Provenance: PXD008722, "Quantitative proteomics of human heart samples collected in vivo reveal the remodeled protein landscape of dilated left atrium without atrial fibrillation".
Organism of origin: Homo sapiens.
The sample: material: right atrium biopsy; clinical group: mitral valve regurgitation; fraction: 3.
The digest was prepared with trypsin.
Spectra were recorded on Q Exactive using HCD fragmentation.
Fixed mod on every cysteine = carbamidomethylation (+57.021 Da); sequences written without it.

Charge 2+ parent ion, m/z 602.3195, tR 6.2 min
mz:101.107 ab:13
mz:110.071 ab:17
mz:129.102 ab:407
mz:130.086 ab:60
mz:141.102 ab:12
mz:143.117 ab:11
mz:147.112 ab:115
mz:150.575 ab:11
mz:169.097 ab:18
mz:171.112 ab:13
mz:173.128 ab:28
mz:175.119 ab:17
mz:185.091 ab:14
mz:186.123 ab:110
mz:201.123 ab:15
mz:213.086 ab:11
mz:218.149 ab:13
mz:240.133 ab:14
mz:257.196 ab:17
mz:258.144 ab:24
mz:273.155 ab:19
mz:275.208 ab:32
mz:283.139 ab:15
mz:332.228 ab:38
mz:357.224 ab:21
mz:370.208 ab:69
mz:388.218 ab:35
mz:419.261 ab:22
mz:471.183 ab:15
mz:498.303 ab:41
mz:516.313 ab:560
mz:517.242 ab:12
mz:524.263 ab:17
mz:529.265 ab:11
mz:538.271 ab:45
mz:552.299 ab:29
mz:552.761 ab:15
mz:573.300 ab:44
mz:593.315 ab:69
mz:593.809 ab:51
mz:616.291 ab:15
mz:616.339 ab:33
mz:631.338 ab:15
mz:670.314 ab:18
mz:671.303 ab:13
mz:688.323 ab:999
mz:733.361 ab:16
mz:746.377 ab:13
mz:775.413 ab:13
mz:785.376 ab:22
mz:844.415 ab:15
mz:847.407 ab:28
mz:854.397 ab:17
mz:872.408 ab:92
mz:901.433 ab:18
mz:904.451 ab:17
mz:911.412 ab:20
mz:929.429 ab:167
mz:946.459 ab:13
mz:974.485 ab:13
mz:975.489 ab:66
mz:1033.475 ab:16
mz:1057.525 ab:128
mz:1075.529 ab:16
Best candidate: SLRSEDPSGKK
Match confidence: 99%
PTMs: none
Formula: C49H86N16O19
Calculated monoisotopic mass: 1202.6255 Da
Bonds covered: 8 of 10
Protein match: Atypical kinase COQ8A, mitochondrial (COQ8A, Q8NI60)
Protein positions: 236-246
Organism: Homo sapiens
Observed mass: 1202.624 Da
Peak identities:
mz:101.107 ab:13 (imm(K))
mz:110.071 ab:17 (unknown)
mz:129.102 ab:407 (y1-H2O)
mz:130.086 ab:60 (y1-NH3)
mz:141.102 ab:12 (unknown)
mz:143.117 ab:11 (unknown)
mz:147.112 ab:115 (y1)
mz:150.575 ab:11 (unknown)
mz:169.097 ab:18 (unknown)
mz:171.112 ab:13 (unknown)
mz:173.128 ab:28 (a2)
mz:175.119 ab:17 (unknown)
mz:185.091 ab:14 (int. PS)
mz:186.123 ab:110 (int. GK)
mz:201.123 ab:15 (b2)
mz:213.086 ab:11 (int. DP)
mz:218.149 ab:13 (unknown)
mz:240.133 ab:14 (unknown)
mz:257.196 ab:17 (y2-H2O)
mz:258.144 ab:24 (unknown)
mz:273.155 ab:19 (int. SGK)
mz:275.208 ab:32 (y2)
mz:283.139 ab:15 (unknown)
mz:332.228 ab:38 (y3)
mz:357.224 ab:21 (b3)
mz:370.208 ab:69 (int. PSGK)
mz:388.218 ab:35 (unknown)
mz:419.261 ab:22 (y4)
mz:471.183 ab:15 (unknown)
mz:498.303 ab:41 (y5-H2O)
mz:516.313 ab:560 (y5)
mz:517.242 ab:12 (unknown)
mz:524.263 ab:17 (unknown)
mz:529.265 ab:11 (b10 2+)
mz:538.271 ab:45 (unknown)
mz:552.299 ab:29 (unknown)
mz:552.761 ab:15 (unknown)
mz:573.300 ab:44 (b5)
mz:593.315 ab:69 (precursor-H2O 2+)
mz:593.809 ab:51 (precursor-NH3 2+)
mz:616.291 ab:15 (unknown)
mz:616.339 ab:33 (unknown)
mz:631.338 ab:15 (y6)
mz:670.314 ab:18 (b6-H2O)
mz:671.303 ab:13 (b6-NH3)
mz:688.323 ab:999 (b6)
mz:733.361 ab:16 (unknown)
mz:746.377 ab:13 (unknown)
mz:775.413 ab:13 (unknown)
mz:785.376 ab:22 (b7)
mz:844.415 ab:15 (a8)
mz:847.407 ab:28 (y8)
mz:854.397 ab:17 (b8-H2O)
mz:872.408 ab:92 (b8)
mz:901.433 ab:18 (a9)
mz:904.451 ab:17 (unknown)
mz:911.412 ab:20 (b9-H2O)
mz:929.429 ab:167 (b9)
mz:946.459 ab:13 (unknown)
mz:974.485 ab:13 (unknown)
mz:975.489 ab:66 (unknown)
mz:1033.475 ab:16 (unknown)
mz:1057.525 ab:128 (b10)
mz:1075.529 ab:16 (unknown)